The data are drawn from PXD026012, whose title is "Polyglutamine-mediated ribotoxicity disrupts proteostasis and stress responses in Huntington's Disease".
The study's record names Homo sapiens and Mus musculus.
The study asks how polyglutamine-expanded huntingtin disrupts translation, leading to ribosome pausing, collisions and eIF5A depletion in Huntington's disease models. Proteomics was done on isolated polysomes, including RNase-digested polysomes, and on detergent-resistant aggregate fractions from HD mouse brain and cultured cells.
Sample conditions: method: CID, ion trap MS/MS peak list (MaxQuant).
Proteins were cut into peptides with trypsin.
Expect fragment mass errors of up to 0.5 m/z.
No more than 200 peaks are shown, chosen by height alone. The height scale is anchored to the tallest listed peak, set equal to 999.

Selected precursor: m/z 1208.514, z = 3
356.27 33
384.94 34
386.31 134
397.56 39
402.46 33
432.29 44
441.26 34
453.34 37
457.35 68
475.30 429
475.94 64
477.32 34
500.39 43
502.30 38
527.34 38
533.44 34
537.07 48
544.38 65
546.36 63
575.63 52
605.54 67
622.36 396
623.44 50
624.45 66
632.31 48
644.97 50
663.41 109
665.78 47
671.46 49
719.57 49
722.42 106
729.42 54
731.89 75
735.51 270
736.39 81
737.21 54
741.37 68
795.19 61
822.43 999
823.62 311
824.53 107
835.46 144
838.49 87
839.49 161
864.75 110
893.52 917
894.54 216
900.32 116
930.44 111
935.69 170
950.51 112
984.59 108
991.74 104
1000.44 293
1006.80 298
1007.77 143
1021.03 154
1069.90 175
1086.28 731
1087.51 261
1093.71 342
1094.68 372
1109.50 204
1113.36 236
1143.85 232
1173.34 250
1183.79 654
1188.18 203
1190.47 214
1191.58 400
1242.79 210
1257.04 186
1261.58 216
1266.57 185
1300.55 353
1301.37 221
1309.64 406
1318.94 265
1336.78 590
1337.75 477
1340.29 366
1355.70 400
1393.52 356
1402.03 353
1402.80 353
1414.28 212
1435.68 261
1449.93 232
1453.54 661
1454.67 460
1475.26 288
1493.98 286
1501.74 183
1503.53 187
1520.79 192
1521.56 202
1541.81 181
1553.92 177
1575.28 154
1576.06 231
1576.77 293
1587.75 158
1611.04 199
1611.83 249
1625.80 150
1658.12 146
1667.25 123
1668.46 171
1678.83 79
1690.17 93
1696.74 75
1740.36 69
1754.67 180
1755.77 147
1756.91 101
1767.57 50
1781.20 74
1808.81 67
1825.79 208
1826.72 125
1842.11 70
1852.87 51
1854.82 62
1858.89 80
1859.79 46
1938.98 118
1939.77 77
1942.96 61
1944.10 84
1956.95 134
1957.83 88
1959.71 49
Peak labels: 475.30 [y4], 622.36 [y5 +F], 735.51 [y6 +L], 822.43 [y7 +S], 893.52 [y8 +A], 1093.71 [y10 +SL], 1336.78 [y12 +DQ], 1449.93 [y13 +L], 1520.79 [y14 +A], 900.32 [y16^2 +MM[Oxidation]], 935.69 [y17^2 +A], 1000.44 [y18^2 +E], 1086.28 [y20^2 +GD], 1393.52 [y25^2], 1453.54 [b13], 1754.67 [b16 +GDE], 1825.79 [b17 +A], 1309.64 [b24^2], 1402.03 [b26^2 +LA], 1501.74 [b28^2 +SL], 1575.28 [b29^2 +F], 1611.04 [b30^2 +A], 386.31 [y3-18], 457.35 [y4-18], 741.37 [b8-98], 1355.70 [b13-98], 1257.04 [b23-18^2], 1300.55 [b24-18^2], 623.44 [y5 isotope], 736.39 [y6 isotope], 823.62 [y7 isotope], 894.54 [y8 isotope], 1337.75 [y12 isotope], 1454.67 [b13 isotope], 1755.77 [b16 isotope], 1826.72 [b17 isotope]
Proposed peptides: {"ALGGEDS[Phospho]ENEEELGDEAMM[Oxidation]ALDQSLASLFAEQK": 0.60, "ALGGEDS[Phospho]ENEEELGDEAM[Oxidation]MALDQSLASLFAEQK": 0.25}
Species: Homo sapiens; Observed mass: 3622.520 Da